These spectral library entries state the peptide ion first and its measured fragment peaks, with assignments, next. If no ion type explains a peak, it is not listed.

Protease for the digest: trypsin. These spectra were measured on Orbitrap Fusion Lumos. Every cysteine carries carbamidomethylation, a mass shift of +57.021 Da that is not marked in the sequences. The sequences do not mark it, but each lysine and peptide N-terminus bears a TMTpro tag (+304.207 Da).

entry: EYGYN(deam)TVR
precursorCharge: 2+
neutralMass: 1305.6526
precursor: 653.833
mz_values: [1033.480, 1015.476, 932.431, 873.410, 817.404, 789.410, 710.344, 644.832, 597.321, 490.261, 473.235, 472.251, 434.258, 406.259, 375.234, 358.209, 357.224, 274.187, 175.119]
intensity_values: [51, 45, 178, 102, 67, 44, 41, 45, 60, 133, 25, 42, 117, 23, 1000, 36, 21, 27, 164]
assignment: ["b_6", "b_6-H2O", "b_5", "y_7", "b_4", "a_4", "y_6", "parent-H2O^2+", "b_2", "y_4", "y_4-NH3", "y_4-H2O", "b_1", "a_1", "y_3", "y_3-NH3", "y_3-H2O", "y_2", "y_1"]
Reliability: 99%

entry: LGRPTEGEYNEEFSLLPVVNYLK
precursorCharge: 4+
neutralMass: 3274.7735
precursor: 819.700
mz_values: [1136.697, 1119.674, 1070.545, 1014.004, 1004.996, 957.462, 948.455, 940.575, 913.944, 841.510, 840.411, 831.903, 775.889, 727.465, 711.369, 654.347, 631.421, 572.815, 568.852, 564.403, 560.340, 451.319, 410.239, 377.182, 305.215, 296.196, 278.113, 250.118, 214.118, 211.144, 197.128, 169.133, 120.080]
intensity_values: [303, 70, 242, 408, 367, 887, 1000, 165, 411, 320, 862, 98, 516, 284, 259, 119, 48, 145, 89, 707, 39, 787, 108, 42, 90, 95, 56, 44, 46, 35, 203, 171, 186]
assignment: ["y_7", "y_7-NH3", "b_16^2+", "b_15^2+", "b_15-H2O^2+", "b_14^2+", "b_14-H2O^2+", "y_5", "b_13^2+", "y_4", "b_12^2+", "b_12-NH3^2+", "b_11^2+", "y_3", "b_10^2+", "b_9^2+", "b_3", "b_8^2+", "y_7^2+", "y_2", "y_7-NH3^2+", "y_1", "internal-PVVN", "internal-VNY", "intact tag", "internal-PVV", "internal-YN", "internal-YN-CO", "internal-VN", "internal-LP", "internal-PV", "internal-PV-CO", "immonium F"]
Reliability: 99%

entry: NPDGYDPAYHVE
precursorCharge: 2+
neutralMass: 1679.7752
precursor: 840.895
mz_values: [1297.603, 1262.530, 1134.542, 1106.552, 1063.511, 1050.456, 966.451, 948.443, 851.425, 830.377, 767.373, 717.835, 715.340, 688.360, 631.339, 618.285, 568.289, 548.198, 547.250, 469.219, 419.260, 400.198, 391.265, 384.187, 332.159, 305.214, 301.130, 284.123, 273.134, 237.134, 209.140, 169.097, 136.076, 110.071]
intensity_values: [336, 52, 415, 50, 42, 54, 1000, 60, 173, 31, 33, 109, 326, 118, 261, 30, 158, 130, 89, 205, 495, 78, 54, 447, 56, 24, 150, 36, 77, 172, 146, 42, 146, 427]
assignment: ["b_9", "y_11", "b_8", "a_8", "b_7", "y_9", "b_6", "b_6-H2O", "b_5", "y_7", "b_11^2+", "b_10^2+", "y_6", "b_4", "b_3", "y_5", "internal-PAYHV", "internal-PDGYD", "y_4", "internal-PAYH", "b_1", "internal-YHV", "a_1", "y_3", "internal-PAY", "intact tag", "internal-YH", "internal-DPA", "internal-YH-CO", "internal-HV", "internal-HV-CO", "internal-PA", "immonium Y", "immonium H"]
Reliability: 99%

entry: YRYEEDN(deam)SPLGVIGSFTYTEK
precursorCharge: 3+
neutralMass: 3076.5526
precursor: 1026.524
mz_values: [1802.990, 1728.829, 1700.839, 1629.769, 1505.813, 1362.608, 1349.727, 1344.602, 1275.579, 1236.640, 1218.630, 1179.619, 1160.551, 1108.544, 1092.589, 1067.027, 1058.018, 1045.522, 993.492, 984.486, 949.974, 945.520, 921.464, 864.921, 844.471, 815.387, 786.877, 730.337, 721.330, 681.809, 681.409, 638.293, 629.288, 580.779, 580.362, 562.349, 523.266, 458.745, 451.320, 367.233, 341.207, 268.165, 265.118]
intensity_values: [54, 52, 26, 62, 40, 124, 108, 26, 340, 253, 21, 68, 151, 26, 92, 23, 42, 22, 60, 73, 78, 208, 118, 428, 226, 471, 135, 41, 37, 122, 323, 1000, 31, 250, 197, 21, 29, 31, 218, 34, 22, 45, 21]
assignment: ["y_14", "b_12", "a_12", "b_11", "y_11", "b_8", "y_9", "b_8-H2O", "b_7", "y_8", "y_8-H2O", "y_7", "b_6", "b_17-H2O^2+", "y_6", "b_16^2+", "b_16-H2O^2+", "b_5", "b_15^2+", "b_15-H2O^2+", "b_14^2+", "y_5", "b_13^2+", "b_12^2+", "y_4", "b_11^2+", "b_10^2+", "b_9^2+", "b_9-H2O^2+", "b_8^2+", "y_3", "b_7^2+", "b_7-H2O^2+", "b_6^2+", "y_2", "y_2-H2O", "b_5^2+", "b_4^2+", "y_1", "internal-PLGV", "y_3^2+", "internal-PLG", "internal-TY"]
Reliability: 99%

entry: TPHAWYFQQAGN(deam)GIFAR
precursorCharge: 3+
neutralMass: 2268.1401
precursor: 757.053
mz_values: [1559.747, 1558.749, 1372.658, 1209.597, 1062.527, 934.473, 917.453, 806.412, 735.377, 711.410, 668.342, 640.371, 604.314, 563.327, 530.778, 485.303, 449.247, 406.261, 356.208, 320.690, 305.213, 159.091]
intensity_values: [97, 64, 144, 252, 154, 207, 69, 273, 205, 213, 72, 222, 70, 480, 257, 60, 306, 355, 968, 1000, 204, 134]
assignment: ["y_13 isotope", "y_13", "y_12", "y_11", "y_10", "y_9", "y_9-NH3", "y_8", "y_7", "b_4", "b_8^2+", "b_3", "b_7^2+", "y_5", "b_6^2+", "b_2-H2O", "b_5^2+", "b_1", "b_4^2+", "b_3^2+", "intact tag", "immonium W"]
Reliability: 98%